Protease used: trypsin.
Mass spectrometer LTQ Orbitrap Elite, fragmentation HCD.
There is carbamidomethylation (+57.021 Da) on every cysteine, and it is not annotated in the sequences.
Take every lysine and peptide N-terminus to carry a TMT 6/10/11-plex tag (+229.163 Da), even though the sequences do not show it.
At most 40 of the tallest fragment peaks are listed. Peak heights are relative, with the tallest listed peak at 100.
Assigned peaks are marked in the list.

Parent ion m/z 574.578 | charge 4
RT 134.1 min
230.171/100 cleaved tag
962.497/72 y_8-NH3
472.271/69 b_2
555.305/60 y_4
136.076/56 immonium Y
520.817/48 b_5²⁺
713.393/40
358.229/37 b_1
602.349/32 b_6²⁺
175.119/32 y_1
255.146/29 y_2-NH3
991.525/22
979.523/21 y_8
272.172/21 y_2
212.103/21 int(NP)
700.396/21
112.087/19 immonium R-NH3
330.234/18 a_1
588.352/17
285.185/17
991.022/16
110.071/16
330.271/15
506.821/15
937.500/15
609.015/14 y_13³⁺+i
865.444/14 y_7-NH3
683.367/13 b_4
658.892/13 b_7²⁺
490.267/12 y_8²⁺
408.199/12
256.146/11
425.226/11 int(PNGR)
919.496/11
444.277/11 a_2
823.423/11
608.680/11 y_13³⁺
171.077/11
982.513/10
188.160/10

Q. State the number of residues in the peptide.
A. 15 residues long.

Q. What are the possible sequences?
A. QNPNKYIPNGRPWPR - 0.99

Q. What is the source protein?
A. RNA-binding motif, single-stranded-interacting protein 1 (Rbms1, Q91W59), residues 232 to 246.